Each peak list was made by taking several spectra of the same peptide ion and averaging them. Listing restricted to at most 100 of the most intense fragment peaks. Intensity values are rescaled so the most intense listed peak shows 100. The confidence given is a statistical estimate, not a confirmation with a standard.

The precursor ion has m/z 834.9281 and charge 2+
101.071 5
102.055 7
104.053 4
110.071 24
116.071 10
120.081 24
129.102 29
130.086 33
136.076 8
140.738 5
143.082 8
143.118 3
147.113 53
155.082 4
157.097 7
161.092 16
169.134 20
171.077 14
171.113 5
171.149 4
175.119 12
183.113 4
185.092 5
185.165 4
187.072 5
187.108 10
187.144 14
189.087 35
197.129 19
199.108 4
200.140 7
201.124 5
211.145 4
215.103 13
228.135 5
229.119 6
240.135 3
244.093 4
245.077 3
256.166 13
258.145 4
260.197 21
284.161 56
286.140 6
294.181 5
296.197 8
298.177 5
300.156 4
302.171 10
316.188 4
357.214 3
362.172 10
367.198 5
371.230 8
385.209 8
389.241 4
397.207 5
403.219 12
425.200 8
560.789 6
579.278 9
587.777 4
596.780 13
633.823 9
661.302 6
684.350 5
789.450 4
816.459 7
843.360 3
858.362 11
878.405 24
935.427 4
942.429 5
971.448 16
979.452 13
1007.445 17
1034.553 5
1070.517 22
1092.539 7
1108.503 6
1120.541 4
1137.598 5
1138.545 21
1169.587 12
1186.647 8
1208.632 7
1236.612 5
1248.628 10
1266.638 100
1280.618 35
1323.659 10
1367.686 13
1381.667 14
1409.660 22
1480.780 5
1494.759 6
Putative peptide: STLTPVVISNMDEIK, carrying a sodium ion in place of a proton (+21.982 Da) at an undetermined site, probability 0.99
Protein's organism: Escherichia coli
Fragment ions: imm(E) 102.055, imm(M) 104.053, y1-H2O 129.102, y1-NH3 130.086, y1 147.113, a2 161.092, internal-PV-CO 169.134, b2-H2O 171.077, internal-TP-CO 171.113, internal-IS-H2O 183.113, b2 189.087, internal-PV 197.129, internal-TP 199.108, internal-IS 201.124, y2 260.197, b3-H2O 284.161, internal-PVV 296.197, internal-TPV 298.177, b3 302.171, internal-TLT 316.188, y3-H2O 371.230, b4-H2O 385.209, y3 389.241, b4 403.219, y11 2+ 633.823, y12 2+ 684.350, y7 858.362, y8 971.448, y9 1070.517, y10 1169.587, y11-H2O 1248.628, y11 1266.638, b12 1280.618, y12 1367.686, a13 1381.667, b13 1409.660, y13 1480.780

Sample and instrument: Derived from Escherichia coli. Ions fragmented via HCD.